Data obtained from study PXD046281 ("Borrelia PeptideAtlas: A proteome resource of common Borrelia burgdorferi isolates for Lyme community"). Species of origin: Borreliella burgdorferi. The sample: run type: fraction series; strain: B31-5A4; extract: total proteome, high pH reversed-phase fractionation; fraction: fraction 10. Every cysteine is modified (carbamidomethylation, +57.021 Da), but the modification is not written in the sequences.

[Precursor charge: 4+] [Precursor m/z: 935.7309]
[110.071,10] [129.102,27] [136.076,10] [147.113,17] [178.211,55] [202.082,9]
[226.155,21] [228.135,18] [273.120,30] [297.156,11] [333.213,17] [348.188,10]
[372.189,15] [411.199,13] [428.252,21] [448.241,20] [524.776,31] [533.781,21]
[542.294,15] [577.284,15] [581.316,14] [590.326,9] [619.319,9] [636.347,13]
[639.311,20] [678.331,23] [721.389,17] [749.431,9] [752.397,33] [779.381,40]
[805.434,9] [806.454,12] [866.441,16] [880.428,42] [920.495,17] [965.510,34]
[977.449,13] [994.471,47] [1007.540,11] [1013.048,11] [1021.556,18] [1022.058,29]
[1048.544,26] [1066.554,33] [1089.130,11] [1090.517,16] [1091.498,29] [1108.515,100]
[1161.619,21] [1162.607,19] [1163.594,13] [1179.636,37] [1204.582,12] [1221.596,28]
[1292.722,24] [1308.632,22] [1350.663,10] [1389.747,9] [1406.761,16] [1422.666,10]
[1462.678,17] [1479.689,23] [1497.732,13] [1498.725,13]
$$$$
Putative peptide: unassigned
Precursor neutral mass: 3738.894 Da